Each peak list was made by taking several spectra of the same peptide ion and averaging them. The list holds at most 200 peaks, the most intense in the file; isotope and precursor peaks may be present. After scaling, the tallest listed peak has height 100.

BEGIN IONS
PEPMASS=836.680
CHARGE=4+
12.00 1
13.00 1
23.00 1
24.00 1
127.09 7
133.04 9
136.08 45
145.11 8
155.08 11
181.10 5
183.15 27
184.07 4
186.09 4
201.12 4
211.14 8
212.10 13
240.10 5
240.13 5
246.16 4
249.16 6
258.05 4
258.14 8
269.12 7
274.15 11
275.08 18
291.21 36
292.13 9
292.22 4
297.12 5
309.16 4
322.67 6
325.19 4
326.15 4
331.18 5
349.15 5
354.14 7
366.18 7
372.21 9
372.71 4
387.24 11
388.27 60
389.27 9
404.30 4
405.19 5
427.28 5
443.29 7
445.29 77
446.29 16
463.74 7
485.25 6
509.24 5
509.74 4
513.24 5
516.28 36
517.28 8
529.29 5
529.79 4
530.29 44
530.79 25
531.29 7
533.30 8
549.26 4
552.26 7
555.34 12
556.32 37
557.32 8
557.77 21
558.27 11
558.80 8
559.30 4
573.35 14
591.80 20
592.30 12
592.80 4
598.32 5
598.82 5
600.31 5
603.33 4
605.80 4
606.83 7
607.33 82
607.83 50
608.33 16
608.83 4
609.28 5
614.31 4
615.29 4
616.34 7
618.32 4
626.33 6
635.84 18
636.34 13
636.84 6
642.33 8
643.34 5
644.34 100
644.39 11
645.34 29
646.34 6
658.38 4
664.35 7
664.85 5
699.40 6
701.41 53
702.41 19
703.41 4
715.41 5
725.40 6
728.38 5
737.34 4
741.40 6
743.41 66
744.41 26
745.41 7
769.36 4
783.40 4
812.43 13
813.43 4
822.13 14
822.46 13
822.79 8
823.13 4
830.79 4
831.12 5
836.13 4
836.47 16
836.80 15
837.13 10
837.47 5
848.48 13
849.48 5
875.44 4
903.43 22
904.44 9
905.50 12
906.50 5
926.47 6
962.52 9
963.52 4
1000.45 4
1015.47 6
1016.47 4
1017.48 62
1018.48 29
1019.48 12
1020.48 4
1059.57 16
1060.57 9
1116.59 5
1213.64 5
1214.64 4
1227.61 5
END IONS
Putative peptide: (+144.10)-ELEQVC(+57.02)NPIISGLYQGAGGPGPGGFGAQGPK(+144.10)
Chance of being right: 99%
Other candidates: n/a
Chemical formula: C142[13C]6H231N39[15N]2O45S
Backbone bonds with an ion: 23 of 30
Residues the ladder does not order: P8-I9, I10-Q15, G16-A17
Fragment assignments:
- y1, 291.21
- y2, 388.27
- y3, 445.29
- y4, 573.35
- y5, 644.39
- y6, 701.41
- y7, 848.48
- y8, 905.50
- y9, 962.52
- y10, 1059.57
- y10(2+), 530.29
- y11, 1116.59
- y11(2+), 558.80
- y12, 1213.64
- y12(2+), 607.33
- y13(2+), 635.84
- y14(2+), 664.35
- y16(2+), 728.38
- b1, 274.15
- b2, 387.24
- b3, 516.28
- b4, 644.34
- b5, 743.41
- b6, 903.43
- b7, 1017.48
- b9, 1227.61
- y3-H2O, 427.28
- y4-H2O, 555.34
- y4-NH3, 556.32
- b4-H2O, 626.33
- b5-H2O, 725.40
- b7-NH3, 1000.45
- a1, 246.16
- a4, 616.34
- a5, 715.41
- a6, 875.44
- internal-GP-CO, 127.09
- internal-GP, 155.08
- internal-PI-CO, 183.15
- internal-QG, 186.09
- internal-IS, 201.12
- internal-PI, 211.14
- internal-NP, 212.10
- internal-ISG-H2O, 240.13
- internal-ISG, 258.14
- internal-GGPG, 269.12
- internal-C(+57.02)N, 275.08
- internal-YQ, 292.13
- internal-GPGP, 309.16
- internal-NPI, 325.19
- internal-YQG, 349.15
- internal-PGPGG, 366.18
- internal-PGPGGF, 513.24
- Imm-C(cam), 133.04
- Imm-Y, 136.08
- whole tag, 145.11
- y1+i, 292.22
- y2+i, 389.27
- y3+i, 446.29
- b3+i, 517.28
- y10(2+)+i, 530.79
- y10(2+)+2i, 531.29
- y4-NH3+i, 557.32
- y11(2+)+i, 559.30
- y12(2+)+i, 607.83
- y12(2+)+2i, 608.33
- y12(2+)+3i, 608.83
- y13(2+)+i, 636.34
- y13(2+)+2i, 636.84
- b4+i, 645.34
- b4+2i, 646.34
- y14(2+)+i, 664.85
- y6+i, 702.41
- y6+2i, 703.41
- b5+i, 744.41
- b5+2i, 745.41
- y7+i, 849.48
- b6+i, 904.44
- y8+i, 906.50
- y9+i, 963.52
- b7+i, 1018.48
- b7+2i, 1019.48
- b7+3i, 1020.48
- y10+i, 1060.57
- y12+i, 1214.64

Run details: Sample: Plasmodium falciparum. Fragmentation mode: HCD.